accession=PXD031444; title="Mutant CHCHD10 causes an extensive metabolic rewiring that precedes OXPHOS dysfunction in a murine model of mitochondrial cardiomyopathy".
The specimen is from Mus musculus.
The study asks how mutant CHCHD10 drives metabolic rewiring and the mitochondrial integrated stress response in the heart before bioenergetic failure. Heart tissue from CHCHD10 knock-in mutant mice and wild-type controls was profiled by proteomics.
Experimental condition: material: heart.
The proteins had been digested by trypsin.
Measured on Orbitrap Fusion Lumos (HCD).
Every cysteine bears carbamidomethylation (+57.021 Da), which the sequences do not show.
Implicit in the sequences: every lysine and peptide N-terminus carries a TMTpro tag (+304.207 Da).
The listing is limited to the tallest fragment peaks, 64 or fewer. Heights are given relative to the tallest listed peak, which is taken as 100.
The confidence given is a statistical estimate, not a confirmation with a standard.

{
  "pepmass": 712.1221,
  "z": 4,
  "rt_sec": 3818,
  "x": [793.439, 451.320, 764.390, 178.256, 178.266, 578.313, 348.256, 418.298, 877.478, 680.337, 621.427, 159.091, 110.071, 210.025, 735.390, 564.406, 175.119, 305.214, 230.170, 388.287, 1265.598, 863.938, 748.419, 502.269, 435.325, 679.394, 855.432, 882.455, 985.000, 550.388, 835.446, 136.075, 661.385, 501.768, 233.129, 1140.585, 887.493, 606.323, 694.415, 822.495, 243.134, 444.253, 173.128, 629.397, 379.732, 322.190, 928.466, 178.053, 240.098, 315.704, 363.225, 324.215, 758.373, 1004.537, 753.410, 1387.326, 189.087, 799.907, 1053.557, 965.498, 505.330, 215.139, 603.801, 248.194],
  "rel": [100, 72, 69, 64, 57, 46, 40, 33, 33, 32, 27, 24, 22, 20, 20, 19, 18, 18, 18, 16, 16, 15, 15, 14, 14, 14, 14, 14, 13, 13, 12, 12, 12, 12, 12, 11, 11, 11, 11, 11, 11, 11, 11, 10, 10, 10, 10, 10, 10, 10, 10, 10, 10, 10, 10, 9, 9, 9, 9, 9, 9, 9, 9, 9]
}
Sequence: DSAWILEQEDKNQPFSSSR
Probability correct: 99%
Could also be: none close
Mass error: +1.9 ppm
Intensity explained: 26%
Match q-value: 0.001
Source protein: Poly(A) RNA polymerase, mitochondrial (Mtpap, Q9D0D3)
Protein positions: 507-525
Protein's organism: Mus musculus
Observed mass: 2844.459 Da
Order not shown by the fragments: D1-A3, D10-Q13, P14-S18
Assignments: {"y1 +R": 175.119, "y6": 680.337, "y10++": 735.390, "y11++ +E": 799.907, "y12++ +Q": 863.938, "y13++ +E": 928.466, "y14++ +L": 985.000, "b3 +DSA": 578.313, "b4 +W": 764.390, "b5 +I": 877.478, "y12-NH3++": 855.432, "imm(W)": 159.091, "cleaved tag": 305.214}